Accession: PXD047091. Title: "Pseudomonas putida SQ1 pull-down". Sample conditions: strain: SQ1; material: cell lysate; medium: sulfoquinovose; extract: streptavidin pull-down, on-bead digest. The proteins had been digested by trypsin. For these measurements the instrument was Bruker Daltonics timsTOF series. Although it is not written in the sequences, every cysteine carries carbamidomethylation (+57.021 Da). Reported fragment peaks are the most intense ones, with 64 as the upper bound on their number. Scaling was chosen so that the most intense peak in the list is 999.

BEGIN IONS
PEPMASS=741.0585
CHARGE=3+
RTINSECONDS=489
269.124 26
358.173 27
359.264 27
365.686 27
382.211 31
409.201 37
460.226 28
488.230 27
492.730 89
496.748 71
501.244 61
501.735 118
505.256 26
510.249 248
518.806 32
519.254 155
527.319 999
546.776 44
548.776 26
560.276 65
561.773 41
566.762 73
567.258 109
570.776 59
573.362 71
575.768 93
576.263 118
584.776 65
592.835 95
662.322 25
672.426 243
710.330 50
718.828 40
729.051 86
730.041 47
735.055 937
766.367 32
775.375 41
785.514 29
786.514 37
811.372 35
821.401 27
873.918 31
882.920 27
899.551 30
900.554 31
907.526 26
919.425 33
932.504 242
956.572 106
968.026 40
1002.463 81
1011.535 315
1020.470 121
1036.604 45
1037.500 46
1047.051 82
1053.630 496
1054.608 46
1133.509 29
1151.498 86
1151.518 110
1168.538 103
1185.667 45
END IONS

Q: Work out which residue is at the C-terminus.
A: Lysine, i.e. K.

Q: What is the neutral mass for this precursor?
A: The neutral mass is 2220.154 Da, from (m/z − 1.00728) × 3.

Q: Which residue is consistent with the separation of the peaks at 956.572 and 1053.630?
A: The residue matching the gap of 97.058 is proline (P), residue mass 97.053.

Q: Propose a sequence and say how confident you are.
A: QASAPGHVSTTMPGNIVDVLVK (high)

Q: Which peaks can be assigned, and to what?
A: b3-H2O+ = 269.124, b4+ = 358.173, y3+ = 359.264, b8-H2O++ = 365.686, internal PGNI = 382.211, b9-H2O++ = 409.201, b11-H2O++ = 510.249, y10-NH3++ = 518.806, b11++ = 519.254, y10++ = 527.319, y5+ = 573.362, b12-H2O++ = 575.768, b12-NH3++ = 576.263, b12++ = 584.776, y11++ = 592.835, y6+ = 672.426, b15-NH3++ = 710.330, b15++ = 718.828, prec-H2O+++ = 735.055, b16-H2O++ = 766.367, b16++ = 775.375, y7+ = 785.514, b18-NH3++ = 873.918, y8+ = 899.551, y8+ M+1 = 900.554, b10-NH3+ = 919.425, y18++ = 932.504, y9+ = 956.572, y19++ = 968.026, y20++ = 1011.535, b11-NH3+ = 1020.470, y10-NH3+ = 1036.604, b11+ = 1037.500, y21++ = 1047.051, y10+ = 1053.630, b12-NH3+ = 1151.518, b12+ = 1168.538

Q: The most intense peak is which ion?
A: The identity of the m/z 527.319 peak is y10++: the last 10 residues (PGNIVDVLVK), charge 2+.

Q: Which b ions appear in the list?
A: b4, b11, b12, b15 and b16.

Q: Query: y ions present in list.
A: y3, y5, y6, y7, y8, y9, y10, y11, y18, y19, y20 and y21.

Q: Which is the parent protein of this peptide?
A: Pyruvate carboxylase subunit B (HB13667_02840, A0A059V3Y5), residues 528 to 549 (shared; other genes: 4).